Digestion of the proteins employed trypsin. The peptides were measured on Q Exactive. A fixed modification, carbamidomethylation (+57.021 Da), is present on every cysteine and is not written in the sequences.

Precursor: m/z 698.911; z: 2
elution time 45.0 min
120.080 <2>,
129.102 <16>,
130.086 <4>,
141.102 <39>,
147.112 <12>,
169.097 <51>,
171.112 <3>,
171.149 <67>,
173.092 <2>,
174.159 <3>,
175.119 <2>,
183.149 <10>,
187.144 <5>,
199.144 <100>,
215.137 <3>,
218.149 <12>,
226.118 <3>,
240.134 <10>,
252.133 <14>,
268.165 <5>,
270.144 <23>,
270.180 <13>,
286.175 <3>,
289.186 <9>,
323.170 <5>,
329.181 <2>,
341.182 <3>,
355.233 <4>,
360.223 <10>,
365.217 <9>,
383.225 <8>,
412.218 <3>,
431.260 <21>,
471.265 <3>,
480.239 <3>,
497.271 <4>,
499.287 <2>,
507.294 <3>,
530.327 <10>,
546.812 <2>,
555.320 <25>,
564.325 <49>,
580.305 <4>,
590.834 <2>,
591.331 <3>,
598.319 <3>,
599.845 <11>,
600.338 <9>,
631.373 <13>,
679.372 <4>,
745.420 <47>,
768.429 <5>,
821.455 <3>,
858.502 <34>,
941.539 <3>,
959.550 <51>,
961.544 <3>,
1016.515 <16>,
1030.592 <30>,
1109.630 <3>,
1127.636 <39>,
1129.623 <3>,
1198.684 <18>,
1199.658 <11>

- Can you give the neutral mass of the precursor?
  By the relation M = (m/z − 1.00728) × 2, M is 1395.807 Da.

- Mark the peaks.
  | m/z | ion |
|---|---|
| 147.112 | y1+ |
| 218.149 | y2+ |
| 289.186 | y3+ |
| 360.223 | y4+ |
| 431.260 | y5+ |
| 530.327 | y6+ |
| 631.373 | y7+ |
| 745.420 | y8+ |
| 858.502 | y9+ |
| 959.550 | y10+ |
| 1030.592 | y11+ |
| 1127.636 | y12+ |
| 564.325 | y12++ |
| 1198.684 | y13+ |
| 599.845 | y13++ |
| 199.144 | b2+ |
| 270.180 | b3+ |
| 129.102 | y1-H2O+ |
| 130.086 | y1-NH3+ |
| 941.539 | y10-H2O+ |
| 1109.630 | y12-H2O+ |
| 555.320 | y12-H2O++ |
| 590.834 | y13-H2O++ |
| 591.331 | y13-NH3++ |
| 171.149 | a2+ |
| 141.102 | int(AP-CO) |
| 169.097 | int(AP) |
| 171.112 | int(VA) |
| 173.092 | int(AT) |
| 187.144 | int(TL-CO) |
| 215.137 | int(TL) |
| 240.134 | int(APA) |
| 252.133 | int(PAT-H2O) |
| 268.165 | int(VAP) |
| 270.144 | int(PAT) |
| 286.175 | int(ATL) |
| 329.181 | int(TLN) |
| 341.182 | int(APAT) |
| 383.225 | int(PATL) |
| 497.271 | int(PATLN) |
| 598.319 | int(PATLNT) |

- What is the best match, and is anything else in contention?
  VVAPATLNTVAAAAK
Confidence: high, 99%

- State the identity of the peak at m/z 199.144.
  The ion b2+ gives the peak at m/z 199.144; it corresponds to the first 2 residues (VV), charge 1+.